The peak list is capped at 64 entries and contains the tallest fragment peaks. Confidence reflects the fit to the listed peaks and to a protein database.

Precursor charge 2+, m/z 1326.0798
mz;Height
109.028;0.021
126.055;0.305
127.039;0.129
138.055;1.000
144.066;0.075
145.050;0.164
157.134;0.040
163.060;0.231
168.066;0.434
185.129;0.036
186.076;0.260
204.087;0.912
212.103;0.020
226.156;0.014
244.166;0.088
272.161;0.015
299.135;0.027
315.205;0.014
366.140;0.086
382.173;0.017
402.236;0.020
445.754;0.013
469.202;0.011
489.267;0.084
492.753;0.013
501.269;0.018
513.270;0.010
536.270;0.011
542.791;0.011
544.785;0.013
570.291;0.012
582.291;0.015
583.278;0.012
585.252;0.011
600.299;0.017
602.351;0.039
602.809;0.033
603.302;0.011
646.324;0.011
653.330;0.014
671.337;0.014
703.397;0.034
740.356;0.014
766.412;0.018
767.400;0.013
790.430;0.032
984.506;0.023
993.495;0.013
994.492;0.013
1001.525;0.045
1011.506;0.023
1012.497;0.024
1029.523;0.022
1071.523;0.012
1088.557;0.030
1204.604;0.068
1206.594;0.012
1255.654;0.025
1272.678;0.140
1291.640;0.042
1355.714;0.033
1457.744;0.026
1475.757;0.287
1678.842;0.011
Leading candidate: ALSPN(+1378.48)STISSAPK, probability 90%
PTMs: an N-glycan of composition HexNAc2Hex6 on N5 | Calculated mass: 2650.1478 Da | Backbone bonds with an ion: 9 of 12 | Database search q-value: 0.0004
Peak labels: HexNAc fragment at 138.055, HexNAc at 204.087, HexNAc-2H2O at 168.066, Y1 at 1475.757, HexNAc-H2O at 186.076, Y0 at 1272.678, y2 at 244.166, HexHexNAc at 366.140, y5 at 489.267, HexNAc fragment at 144.066, y10 at 1001.525, a2 at 157.134, y6 at 602.351, b2 at 185.129, y7 at 703.397, y8 at 790.430, y11 at 1088.557, SPN internal at 299.135, b11-NH3 at 1012.497, y10-NH3 at 984.506, b11-H2O at 1011.506, b11 at 1029.523, PN internal at 212.103, y4 at 402.236, b8-H2O at 766.412, y10²⁺ at 501.269, PNSTIS internal at 600.299, b3 at 272.161, b7 at 671.337, y3 at 315.205, y2-H2O at 226.156, b7-H2O at 653.330, y11²⁺ at 544.785, b8-NH3 at 767.400, y10-NH3²⁺ at 492.753, b6 at 570.291, y11-NH3 at 1071.523, y11-NH3²⁺ at 536.270, Y2 at 1678.842, PNSTI internal at 513.270

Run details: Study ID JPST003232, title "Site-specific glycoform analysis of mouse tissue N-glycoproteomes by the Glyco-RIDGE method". The sample is from Mus musculus. The protease here was trypsin. MS/MS acquired on LTQ Orbitrap Velos.